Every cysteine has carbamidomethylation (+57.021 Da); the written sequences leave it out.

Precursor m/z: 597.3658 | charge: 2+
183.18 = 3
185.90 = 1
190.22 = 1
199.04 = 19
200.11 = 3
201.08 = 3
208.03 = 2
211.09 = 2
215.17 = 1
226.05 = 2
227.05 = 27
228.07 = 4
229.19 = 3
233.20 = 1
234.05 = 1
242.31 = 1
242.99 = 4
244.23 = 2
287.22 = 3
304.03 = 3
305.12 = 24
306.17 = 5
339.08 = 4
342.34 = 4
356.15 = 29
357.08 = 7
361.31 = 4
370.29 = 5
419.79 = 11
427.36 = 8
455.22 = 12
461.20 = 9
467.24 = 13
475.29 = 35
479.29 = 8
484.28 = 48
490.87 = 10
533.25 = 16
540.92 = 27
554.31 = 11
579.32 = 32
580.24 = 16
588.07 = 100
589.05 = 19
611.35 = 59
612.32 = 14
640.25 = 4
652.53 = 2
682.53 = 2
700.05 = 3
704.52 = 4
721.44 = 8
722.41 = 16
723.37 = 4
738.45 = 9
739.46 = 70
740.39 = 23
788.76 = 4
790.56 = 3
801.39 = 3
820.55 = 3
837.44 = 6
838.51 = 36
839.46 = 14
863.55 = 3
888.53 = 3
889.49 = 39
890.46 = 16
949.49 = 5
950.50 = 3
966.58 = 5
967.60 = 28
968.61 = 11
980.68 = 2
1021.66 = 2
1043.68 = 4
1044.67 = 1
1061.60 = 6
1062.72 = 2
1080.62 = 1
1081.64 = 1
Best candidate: LLEVQGSR(+6.02)PGK(+4.03) (0.99)
Calculated mass: 1192.7173 Da
Precursor mass error: -0.2 ppm
Explained intensity: 76%
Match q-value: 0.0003
Species: Homo sapiens
Explained peaks: 199.04 is a2+, 208.03 is y2+, 227.05 is b2+, 287.22 is y3-H2O+, 305.12 is y3+, 356.15 is b3+, 357.08 is b3+ iso1, 370.29 is y7++, 419.79 is y8++, 455.22 is b4+, 467.24 is y4+, 475.29 is y9-H2O++, 484.28 is y9++, 540.92 is y10++, 554.31 is y5+, 588.07 is parent-H2O++, 611.35 is y6+, 612.32 is y6+ iso1, 640.25 is b6+, 721.44 is y7-H2O+, 722.41 is y7-NH3+, 723.37 is y7-NH3+ iso1, 739.46 is y7+, 740.39 is y7+ iso1, 820.55 is y8-H2O+, 838.51 is y8+, 839.46 is y8+ iso1, 889.49 is b8+, 890.46 is b8+ iso1, 949.49 is y9-H2O+, 967.60 is y9+, 968.61 is y9+ iso1, 1043.68 is b10+, 1044.67 is b10+ iso1

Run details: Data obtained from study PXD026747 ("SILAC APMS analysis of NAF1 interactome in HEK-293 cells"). Species sampled: Homo sapiens. Sample details: strain: Flp-In T-REx 293; material: cells; time: 3 h induction. Digested with trypsin. Mass spectrometer used: LTQ Orbitrap Elite. Expect fragment mass errors of up to 0.5 m/z.